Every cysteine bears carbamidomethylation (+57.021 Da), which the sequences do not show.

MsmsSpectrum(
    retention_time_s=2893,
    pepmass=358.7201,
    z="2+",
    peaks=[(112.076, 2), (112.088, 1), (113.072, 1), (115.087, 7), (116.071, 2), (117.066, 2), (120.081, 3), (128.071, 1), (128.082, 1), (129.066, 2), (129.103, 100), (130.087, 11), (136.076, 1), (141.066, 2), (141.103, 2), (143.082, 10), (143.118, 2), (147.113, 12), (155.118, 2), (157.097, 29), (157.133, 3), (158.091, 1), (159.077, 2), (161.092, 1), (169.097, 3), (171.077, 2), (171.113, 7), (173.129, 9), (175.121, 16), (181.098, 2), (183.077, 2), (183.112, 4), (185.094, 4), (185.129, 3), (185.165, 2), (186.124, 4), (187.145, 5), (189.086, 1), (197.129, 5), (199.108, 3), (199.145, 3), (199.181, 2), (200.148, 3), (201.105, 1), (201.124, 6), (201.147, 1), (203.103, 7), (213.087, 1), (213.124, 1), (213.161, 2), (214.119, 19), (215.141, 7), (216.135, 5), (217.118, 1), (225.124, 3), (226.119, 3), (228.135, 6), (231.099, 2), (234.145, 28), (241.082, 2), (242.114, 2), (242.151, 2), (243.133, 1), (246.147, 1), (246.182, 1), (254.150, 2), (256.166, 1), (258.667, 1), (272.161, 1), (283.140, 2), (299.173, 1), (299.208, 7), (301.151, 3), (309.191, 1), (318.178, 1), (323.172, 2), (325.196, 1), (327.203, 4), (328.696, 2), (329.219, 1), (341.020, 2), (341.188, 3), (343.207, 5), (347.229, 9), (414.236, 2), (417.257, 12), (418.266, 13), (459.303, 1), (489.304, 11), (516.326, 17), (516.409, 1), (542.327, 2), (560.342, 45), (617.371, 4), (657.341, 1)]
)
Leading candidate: GVAAAISK [99%]
Chemical formula: C31H57N9O10
Share of listed intensity explained: 63%
Cleavages seen: 6 of 7
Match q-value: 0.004
From protein: ADP/ATP translocase 2 (SLC25A5, P05141)
Residues: 16-23
Protein's organism: Homo sapiens
Peptide ends: one end was not made by the enzyme
Stretches of unproven order: G1-V2
Annotation: 147.113 y1+ | 234.145 y2+ | 347.229 y3+ | 418.266 y4+ | 489.304 y5+ | 560.342 y6+ | 157.097 b2+ | 228.135 b3+ | 299.173 b4+ | 130.087 y1-NH3+ | 216.135 y2-H2O+ | 217.118 y2-NH3+ | 329.219 y3-H2O+ | 201.124 y4-NH3++ | 542.327 y6-H2O+ | 272.161 y6-NH3++ | 129.103 a2+ | 115.087 internal-AA-CO | 143.082 internal-AA | 143.118 internal-VA-CO | 157.133 internal-AI-CO | 171.113 internal-VA | 185.129 internal-AI | 214.119 internal-AAA | 242.151 internal-VAA | 256.166 internal-AAI | 327.203 internal-AAAI

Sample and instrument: Sampled organism(s): Homo sapiens. Sample details: strain: BT-549; material: cells; genotype: Flag-STING expression; treatment: anti-Flag immunoprecipitation. Proteins were subjected to digestion with trypsin. MS2 spectra: HCD, acquired on LTQ Orbitrap Elite.